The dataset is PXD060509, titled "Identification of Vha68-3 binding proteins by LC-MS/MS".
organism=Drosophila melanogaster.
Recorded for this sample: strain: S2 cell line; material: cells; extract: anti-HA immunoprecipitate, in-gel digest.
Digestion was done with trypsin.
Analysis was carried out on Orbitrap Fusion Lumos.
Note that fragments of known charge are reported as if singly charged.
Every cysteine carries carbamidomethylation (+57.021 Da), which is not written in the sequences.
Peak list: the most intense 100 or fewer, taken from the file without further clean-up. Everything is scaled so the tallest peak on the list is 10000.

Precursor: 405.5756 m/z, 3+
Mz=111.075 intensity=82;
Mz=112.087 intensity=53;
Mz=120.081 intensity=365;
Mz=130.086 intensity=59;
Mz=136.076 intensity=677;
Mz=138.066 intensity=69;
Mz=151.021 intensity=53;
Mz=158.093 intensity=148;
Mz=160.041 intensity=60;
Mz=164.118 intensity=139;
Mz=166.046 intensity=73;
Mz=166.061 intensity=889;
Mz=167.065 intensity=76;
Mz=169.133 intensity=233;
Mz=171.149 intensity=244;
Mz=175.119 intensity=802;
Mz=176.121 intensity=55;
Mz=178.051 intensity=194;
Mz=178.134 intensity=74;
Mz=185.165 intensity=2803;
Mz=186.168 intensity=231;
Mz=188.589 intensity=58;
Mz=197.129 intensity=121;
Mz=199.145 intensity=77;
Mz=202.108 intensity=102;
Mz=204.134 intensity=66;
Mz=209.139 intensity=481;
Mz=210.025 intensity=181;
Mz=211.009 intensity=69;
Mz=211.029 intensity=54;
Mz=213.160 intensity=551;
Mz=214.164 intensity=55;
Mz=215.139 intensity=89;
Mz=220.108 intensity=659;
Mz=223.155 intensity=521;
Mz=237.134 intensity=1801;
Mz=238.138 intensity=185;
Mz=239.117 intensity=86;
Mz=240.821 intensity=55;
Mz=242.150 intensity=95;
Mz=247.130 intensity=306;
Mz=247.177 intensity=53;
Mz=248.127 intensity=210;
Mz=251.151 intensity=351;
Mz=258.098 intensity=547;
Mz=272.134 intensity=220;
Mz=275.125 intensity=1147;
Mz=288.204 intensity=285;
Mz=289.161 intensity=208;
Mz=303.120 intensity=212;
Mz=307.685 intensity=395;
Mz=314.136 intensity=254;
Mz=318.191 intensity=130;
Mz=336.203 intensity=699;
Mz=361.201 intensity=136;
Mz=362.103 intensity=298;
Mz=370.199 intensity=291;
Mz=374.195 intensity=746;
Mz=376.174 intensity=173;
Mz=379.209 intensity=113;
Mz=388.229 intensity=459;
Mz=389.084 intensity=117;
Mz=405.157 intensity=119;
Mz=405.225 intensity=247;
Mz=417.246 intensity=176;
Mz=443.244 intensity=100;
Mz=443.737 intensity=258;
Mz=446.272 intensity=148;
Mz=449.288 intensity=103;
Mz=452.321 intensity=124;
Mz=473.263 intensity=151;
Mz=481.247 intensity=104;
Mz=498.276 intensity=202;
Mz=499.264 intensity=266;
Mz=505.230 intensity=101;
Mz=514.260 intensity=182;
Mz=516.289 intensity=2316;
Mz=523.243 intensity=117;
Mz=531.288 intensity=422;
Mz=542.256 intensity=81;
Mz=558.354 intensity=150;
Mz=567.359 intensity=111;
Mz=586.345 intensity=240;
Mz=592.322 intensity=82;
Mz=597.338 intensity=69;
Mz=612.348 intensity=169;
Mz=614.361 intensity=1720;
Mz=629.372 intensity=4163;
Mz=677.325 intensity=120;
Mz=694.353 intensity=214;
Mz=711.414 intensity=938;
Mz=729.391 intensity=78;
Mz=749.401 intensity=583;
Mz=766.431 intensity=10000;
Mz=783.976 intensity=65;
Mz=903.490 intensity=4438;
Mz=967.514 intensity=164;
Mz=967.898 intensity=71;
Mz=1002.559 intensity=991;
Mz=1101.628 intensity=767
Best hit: LVVHHIQVNR
Probability correct: 99%
Calculated mass: 1213.7044 Da
Precursor mass error: +0.5 ppm
Intensity explained: 74%
Backbone bonds with an ion: 9 of 9
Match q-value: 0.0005
Protein match: Large ribosomal subunit protein uL22 (RpL17, Q9W3W8)
Position in protein: 112-121
Residues the ladder does not order: none
Peaks accounted for:
* 766.431 = y6
* 903.490 = y7
* 629.372 = y5
* 185.165 = a2
* 516.289 = y4
* 237.134 = VH internal
* 275.125 = HH internal
* 1002.559 = y8
* 175.119 = y1
* 1101.628 = y9
* 374.195 = VHH internal
* 336.203 = VVH internal
* 749.401 = y6-NH3
* 213.160 = b2
* 223.155 = HI-CO internal
* 209.139 = VH-CO internal
* 388.229 = y3
* 251.151 = HI internal
* 247.130 = HH-CO internal
* 499.264 = y4-NH3
* 443.737 = y7-NH3 2+
* 171.149 = VV-CO internal
* 586.345 = b5
* 186.168 = a2 isotope
* 272.134 = y2-NH3
* 289.161 = y2
* 498.276 = y4-H2O
* 238.138 = VH internal isotope
* 612.348 = y5-NH3
* 473.263 = VVHH internal
* 558.354 = a5
* 158.093 = y1-NH3
* 379.209 = HIQ internal
* 449.288 = b4
* 242.150 = IQ internal
* 199.145 = VV internal
* 214.164 = b2 isotope
* 176.121 = y1 isotope
* 112.087 = immonium R-NH3